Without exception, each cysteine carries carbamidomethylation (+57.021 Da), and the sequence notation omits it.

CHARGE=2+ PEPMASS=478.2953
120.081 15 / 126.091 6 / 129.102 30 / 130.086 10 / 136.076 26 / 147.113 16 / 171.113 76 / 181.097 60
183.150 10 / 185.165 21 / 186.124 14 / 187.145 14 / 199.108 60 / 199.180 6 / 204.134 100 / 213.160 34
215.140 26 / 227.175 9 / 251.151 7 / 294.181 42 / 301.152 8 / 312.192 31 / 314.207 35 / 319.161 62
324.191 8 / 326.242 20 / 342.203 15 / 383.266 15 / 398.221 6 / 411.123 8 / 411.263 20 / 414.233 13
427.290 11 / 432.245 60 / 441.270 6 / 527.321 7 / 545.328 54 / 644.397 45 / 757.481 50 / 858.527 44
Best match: PTLVILDGK, probability 99%
Molecular formula: C44H78N10O13 | Mass error: +1.1 ppm | Share of listed intensity explained: 92% | Cleavages seen: 8 of 8 | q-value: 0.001 | Measured neutral mass: 954.576 Da | Peptide ends: one end was not made by the enzyme
Peak labels:
| m/z | ion |
|---|---|
| 129.102 | y1-H2O |
| 130.086 | y1-NH3 |
| 147.113 | y1 |
| 171.113 | a2 |
| 181.097 | b2-H2O |
| 185.165 | int. LV-CO |
| 186.124 | y2-H2O |
| 187.145 | int. TL-CO |
| 199.108 | b2 |
| 199.180 | int. IL-CO |
| 204.134 | y2 |
| 213.160 | int. LV |
| 215.140 | int. TL |
| 227.175 | int. IL |
| 294.181 | b3-H2O |
| 301.152 | y3-H2O |
| 312.192 | b3 |
| 314.207 | int. TLV |
| 319.161 | y3 |
| 326.242 | int. LVI |
| 342.203 | int. ILD |
| 383.266 | a4 |
| 411.263 | b4 |
| 414.233 | y4-H2O |
| 427.290 | int. TLVI |
| 432.245 | y4 |
| 441.270 | int. VILD |
| 527.321 | y5-H2O |
| 545.328 | y5 |
| 644.397 | y6 |
| 757.481 | y7 |
| 858.527 | y8 |

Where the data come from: Sample source (organism): Dreissena rostriformis bugensis. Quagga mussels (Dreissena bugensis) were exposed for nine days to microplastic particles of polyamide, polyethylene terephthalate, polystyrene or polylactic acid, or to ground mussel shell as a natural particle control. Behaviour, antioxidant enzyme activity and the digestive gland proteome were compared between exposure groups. Sample details: material: digestive gland. Digestion protease: trypsin. Measurements were performed with Q Exactive HF-X as the instrument.